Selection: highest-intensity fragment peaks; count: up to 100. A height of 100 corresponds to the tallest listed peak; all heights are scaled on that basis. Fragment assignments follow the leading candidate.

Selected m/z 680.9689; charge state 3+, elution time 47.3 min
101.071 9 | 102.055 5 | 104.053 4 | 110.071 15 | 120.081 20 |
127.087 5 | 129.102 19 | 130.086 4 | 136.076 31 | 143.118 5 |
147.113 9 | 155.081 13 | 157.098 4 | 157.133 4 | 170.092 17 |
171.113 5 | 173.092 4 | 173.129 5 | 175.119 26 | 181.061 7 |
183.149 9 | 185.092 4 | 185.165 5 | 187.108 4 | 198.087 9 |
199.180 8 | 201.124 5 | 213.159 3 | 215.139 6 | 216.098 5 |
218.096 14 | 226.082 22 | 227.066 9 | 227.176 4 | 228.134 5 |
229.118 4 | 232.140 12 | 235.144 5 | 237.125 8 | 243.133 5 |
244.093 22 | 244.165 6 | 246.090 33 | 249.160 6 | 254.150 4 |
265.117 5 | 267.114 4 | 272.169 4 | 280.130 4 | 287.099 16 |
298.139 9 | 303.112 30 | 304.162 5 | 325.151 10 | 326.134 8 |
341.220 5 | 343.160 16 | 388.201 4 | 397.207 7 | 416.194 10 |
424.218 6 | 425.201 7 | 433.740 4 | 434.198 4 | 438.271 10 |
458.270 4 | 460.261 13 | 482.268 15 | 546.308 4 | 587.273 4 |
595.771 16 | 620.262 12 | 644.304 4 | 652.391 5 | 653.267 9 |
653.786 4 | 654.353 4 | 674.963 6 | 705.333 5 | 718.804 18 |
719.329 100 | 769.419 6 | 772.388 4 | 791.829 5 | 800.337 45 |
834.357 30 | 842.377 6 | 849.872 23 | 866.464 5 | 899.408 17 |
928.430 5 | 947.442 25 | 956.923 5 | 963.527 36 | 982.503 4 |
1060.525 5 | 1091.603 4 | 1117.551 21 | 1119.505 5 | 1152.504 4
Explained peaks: 175.119 is y1 +R; 304.162 is y2 +E; 460.261 is y3 +R; 595.771 is y9^2+; 718.804 is y11^2+ +MD; 800.337 is y12^2+ +Y; 849.872 is y13^2+ +V; 899.408 is y14^2+ +V; 956.923 is y15^2+ +D; 244.093 is b2 +QD; 343.160 is b3 +V; 705.333 is y5-NH3; 791.829 is y12-NH3^2+; 226.082 is b2-H2O; 227.066 is b2-NH3; 325.151 is b3-H2O; 326.134 is b3-NH3; 424.218 is b4-H2O; 425.201 is b4-NH3; 101.071 is a1; 216.098 is a2; 674.963 is p-H2O^3+; 102.055 is imm(E); 104.053 is imm(M); 110.071 is imm(H); 120.081 is imm(F); 136.076 is imm(Y)
Candidates: {"QDVVYMDEMAHFDRER": "99%"}
Theoretical neutral mass: 2039.8829 Da
Precursor error: +0.9 ppm
Matched intensity: 35%
Bond coverage: 9 of 15
Precursor neutral mass: 2039.885 Da
Order not fixed by the main ion series: M6-D7, E8-D13

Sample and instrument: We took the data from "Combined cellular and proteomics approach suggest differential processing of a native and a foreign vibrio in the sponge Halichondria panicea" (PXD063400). Sample conditions: organism: Halichondria panicea; material: dissociated sponge cells. The proteins underwent trypsin digestion. Instrument: Q Exactive Plus, HCD.